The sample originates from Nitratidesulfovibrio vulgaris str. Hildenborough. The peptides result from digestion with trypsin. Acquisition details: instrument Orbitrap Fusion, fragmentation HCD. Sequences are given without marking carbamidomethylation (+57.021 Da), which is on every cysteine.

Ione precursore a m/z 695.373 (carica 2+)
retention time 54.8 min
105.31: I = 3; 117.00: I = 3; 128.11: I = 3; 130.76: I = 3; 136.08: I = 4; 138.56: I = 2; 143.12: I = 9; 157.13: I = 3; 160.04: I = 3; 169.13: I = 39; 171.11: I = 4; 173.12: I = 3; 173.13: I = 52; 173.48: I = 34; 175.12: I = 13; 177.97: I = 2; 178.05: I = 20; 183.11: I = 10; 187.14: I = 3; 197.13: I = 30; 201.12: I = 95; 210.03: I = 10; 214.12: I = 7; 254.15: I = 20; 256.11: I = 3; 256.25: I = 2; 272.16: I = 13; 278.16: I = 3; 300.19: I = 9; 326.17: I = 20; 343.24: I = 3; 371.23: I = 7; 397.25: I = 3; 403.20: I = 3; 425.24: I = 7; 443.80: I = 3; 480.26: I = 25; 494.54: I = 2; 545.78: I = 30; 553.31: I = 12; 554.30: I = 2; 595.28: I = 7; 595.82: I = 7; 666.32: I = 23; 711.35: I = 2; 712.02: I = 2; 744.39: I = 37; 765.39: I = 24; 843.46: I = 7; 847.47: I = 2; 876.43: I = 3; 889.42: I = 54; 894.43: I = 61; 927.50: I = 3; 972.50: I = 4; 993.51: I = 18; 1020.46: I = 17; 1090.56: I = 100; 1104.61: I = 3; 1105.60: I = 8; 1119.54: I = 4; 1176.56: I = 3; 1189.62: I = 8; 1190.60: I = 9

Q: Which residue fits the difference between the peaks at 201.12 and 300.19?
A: The spacing of 99.07 matches valine (V), whose residue mass is 99.07.

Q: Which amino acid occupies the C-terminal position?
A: Arginine (R).

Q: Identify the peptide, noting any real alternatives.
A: TVVPVEVADAAYR
Match confidence: confident
Competing matches: none in contention

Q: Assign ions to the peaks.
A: immonium Y at 136.08; internal VA-CO at 143.12; internal VP-CO at 169.13; internal VA at 171.11; a(2) at 173.13; y(1) at 175.12; b(2)-H2O at 183.11; internal VP at 197.13; b(2) at 201.12; b(3) at 300.19; internal PVE at 326.17; b(4) at 397.25; internal VPVE at 425.24; y(4) at 480.26; y(10)^2+ at 545.78; y(5) at 595.28; y(6) at 666.32; y(7) at 765.39; y(8)-H2O at 876.43; y(8) at 894.43; y(9) at 993.51; y(10) at 1090.56; y(11) at 1189.62

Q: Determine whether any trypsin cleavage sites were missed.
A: No missed sites.

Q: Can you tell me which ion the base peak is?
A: For m/z 1090.56, the assignment is y(10): the last 10 residues (PVEVADAAYR), charge 1+.

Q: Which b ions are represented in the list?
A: b2, b3 and b4.

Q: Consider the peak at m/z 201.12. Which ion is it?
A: Assignment for m/z 201.12: b(2), i.e. the first 2 residues (TV), charge 1+.